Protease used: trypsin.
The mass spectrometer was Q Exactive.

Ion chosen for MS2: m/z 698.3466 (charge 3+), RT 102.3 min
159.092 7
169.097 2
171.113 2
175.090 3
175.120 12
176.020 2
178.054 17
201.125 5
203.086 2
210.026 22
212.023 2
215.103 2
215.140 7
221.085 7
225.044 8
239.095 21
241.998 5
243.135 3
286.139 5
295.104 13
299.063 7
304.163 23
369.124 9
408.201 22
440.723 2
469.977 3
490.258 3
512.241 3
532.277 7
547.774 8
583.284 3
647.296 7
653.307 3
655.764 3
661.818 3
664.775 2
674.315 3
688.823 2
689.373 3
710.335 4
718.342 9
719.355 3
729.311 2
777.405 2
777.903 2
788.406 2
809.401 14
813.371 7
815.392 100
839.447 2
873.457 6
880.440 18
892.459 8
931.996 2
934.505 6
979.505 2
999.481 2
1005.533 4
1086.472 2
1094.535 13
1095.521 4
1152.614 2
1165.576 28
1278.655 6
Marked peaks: 169.097 -> int(PA), 171.113 -> int(VA), 175.090 -> a2, 175.120 -> y1, 203.086 -> b2, 215.103 -> int(VD), 215.140 -> int(LE-CO), 243.135 -> int(LE), 286.139 -> int(AVD), 304.163 -> y2, 408.201 -> y7²⁺, 440.723 -> b9²⁺, 490.258 -> b10²⁺, 512.241 -> int(PADLD), 532.277 -> y4, 547.774 -> b11²⁺, 583.284 -> b12²⁺, 647.296 -> y5, 653.307 -> b6, 710.335 -> b7, 718.342 -> y6, 809.401 -> b8, 815.392 -> y7, 880.440 -> b9, 979.505 -> b10, 1094.535 -> b11, 1165.576 -> b12, 1278.655 -> b13
Likeliest peptide: AMLEHAGVAVDAIPADLDER (99%)
Modified residues: none
Chemical formula: C89H145N25O31S
Calculated monoisotopic mass: 2092.0259 Da
Error: -3.8 ppm
Bonds covered: 14 of 19
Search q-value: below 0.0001
Measured neutral mass: 2092.018 Da